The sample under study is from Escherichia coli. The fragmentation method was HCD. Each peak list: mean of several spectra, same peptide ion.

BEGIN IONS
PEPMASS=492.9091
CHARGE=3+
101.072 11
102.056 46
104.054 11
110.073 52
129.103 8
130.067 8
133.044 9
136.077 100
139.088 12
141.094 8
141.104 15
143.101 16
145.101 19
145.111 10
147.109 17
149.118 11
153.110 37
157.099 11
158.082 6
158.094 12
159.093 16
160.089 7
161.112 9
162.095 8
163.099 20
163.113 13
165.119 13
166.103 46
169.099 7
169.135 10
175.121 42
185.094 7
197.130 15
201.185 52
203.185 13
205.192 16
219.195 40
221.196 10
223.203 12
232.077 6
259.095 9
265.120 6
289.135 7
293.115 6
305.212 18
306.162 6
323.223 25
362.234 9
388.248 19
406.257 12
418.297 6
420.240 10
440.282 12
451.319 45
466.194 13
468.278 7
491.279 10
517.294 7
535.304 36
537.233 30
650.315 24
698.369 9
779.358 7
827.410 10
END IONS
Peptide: (itraq8)-TEYELAC(cam)MR
Reliability: secure, 99%
Elemental formula: C55[13C]7H101N16[15N]O20S2
Bond coverage: 8 of 8
Protein match: Xaa-Pro dipeptidase (pepQ, P21165)
Taxon: Escherichia coli
Order not shown by the fragments: none
Annotated peaks: 175.121 [y1+] | 306.162 [y2+] | 466.194 [y3+] | 537.233 [y4+] | 650.315 [y5+] | 779.358 [y6+] | 406.257 [b1+] | 535.304 [b2+] | 698.369 [b3+] | 827.410 [b4+] | 158.094 [y1-NH3+] | 289.135 [y2-NH3+] | 517.294 [b2-H2O+] | 102.056 [immonium E] | 104.054 [immonium M] | 133.044 [immonium C(cam)] | 136.077 [immonium Y] | 305.212 [intact tag]